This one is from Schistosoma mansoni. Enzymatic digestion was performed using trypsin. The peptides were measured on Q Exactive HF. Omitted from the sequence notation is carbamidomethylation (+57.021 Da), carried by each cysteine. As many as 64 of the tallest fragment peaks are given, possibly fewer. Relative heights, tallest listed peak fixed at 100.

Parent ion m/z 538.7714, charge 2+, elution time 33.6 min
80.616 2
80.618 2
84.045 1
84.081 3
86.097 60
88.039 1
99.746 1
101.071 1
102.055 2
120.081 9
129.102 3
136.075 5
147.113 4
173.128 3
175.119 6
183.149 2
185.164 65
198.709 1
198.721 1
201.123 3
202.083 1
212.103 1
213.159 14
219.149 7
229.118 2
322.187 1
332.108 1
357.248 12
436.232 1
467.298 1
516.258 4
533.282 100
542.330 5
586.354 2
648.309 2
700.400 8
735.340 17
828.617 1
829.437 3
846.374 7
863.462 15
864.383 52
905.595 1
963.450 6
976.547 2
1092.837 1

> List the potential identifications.
LVESDPNFR - confident, 99%

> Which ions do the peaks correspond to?
  175.119 y1 +R
  322.187 y2 +F
  436.232 y3 +N
  533.282 y4 +P
  648.309 y5 +D
  735.340 y6 +S
  864.383 y7 +E
  963.450 y8 +V
  213.159 b2 +LV
  516.258 y4-NH3
  846.374 y7-H2O
  185.164 a2
  201.123 internal-VE-CO
  212.103 internal-PN
  229.118 internal-VE
  332.108 internal-ESD
  84.045 Imm-E-H2O
  86.097 Imm-L/I
  88.039 Imm-D
  102.055 Imm-E
  120.081 Imm-F
Probably co-isolated: VIYNTQPIK, 2+, precursor 538.31. Ions: y1 147.113, y3 357.248, y5 586.354, y6 700.400, y7 863.462, y8 976.547